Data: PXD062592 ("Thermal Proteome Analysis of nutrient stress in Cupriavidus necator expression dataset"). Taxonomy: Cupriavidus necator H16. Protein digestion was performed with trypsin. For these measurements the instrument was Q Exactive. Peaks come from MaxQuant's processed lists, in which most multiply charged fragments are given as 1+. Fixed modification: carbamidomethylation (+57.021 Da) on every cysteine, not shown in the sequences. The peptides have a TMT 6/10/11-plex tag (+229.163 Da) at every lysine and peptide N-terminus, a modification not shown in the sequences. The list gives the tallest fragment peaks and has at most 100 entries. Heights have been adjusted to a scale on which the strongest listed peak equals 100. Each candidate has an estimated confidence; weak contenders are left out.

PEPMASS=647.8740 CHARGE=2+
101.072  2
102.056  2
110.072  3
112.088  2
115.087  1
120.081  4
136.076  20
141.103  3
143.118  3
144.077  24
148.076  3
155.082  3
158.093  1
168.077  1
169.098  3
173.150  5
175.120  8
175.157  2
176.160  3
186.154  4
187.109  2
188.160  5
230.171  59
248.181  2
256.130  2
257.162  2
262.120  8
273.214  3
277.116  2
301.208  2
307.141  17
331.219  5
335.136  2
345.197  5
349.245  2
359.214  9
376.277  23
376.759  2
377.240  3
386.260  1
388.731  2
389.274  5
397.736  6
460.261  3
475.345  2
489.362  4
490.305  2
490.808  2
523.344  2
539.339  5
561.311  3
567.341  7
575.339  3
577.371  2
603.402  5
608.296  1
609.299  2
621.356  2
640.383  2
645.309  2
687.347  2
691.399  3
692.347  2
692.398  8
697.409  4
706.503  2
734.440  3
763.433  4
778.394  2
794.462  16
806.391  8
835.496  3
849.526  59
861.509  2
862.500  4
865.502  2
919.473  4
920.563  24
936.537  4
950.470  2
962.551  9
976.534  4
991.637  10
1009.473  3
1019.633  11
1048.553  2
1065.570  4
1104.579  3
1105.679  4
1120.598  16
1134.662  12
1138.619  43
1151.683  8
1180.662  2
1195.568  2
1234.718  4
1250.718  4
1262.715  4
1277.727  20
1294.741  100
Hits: {"ETTMNIK": "90%"}
Elemental formula: C50[13C]8H101N11[15N]2O17S; Calculated monoisotopic mass: 1293.7368 Da; Intensity explained: 33%; Order taken from the database: none
Interpreted peaks: 102.056 = imm E | 230.171 = intact tag | 331.219 = a1+ | 359.214 = b1+ | 376.277 = y1+ | 460.261 = b2+ | 489.362 = y2+ | 561.311 = b3+ | 603.402 = y3+ | 692.347 = b4+ | 734.440 = y4+ | 778.394 = a5+ | 806.391 = b5+ | 835.496 = y5+ | 919.473 = b6+ | 936.537 = y6+ | 1294.741 = precursor+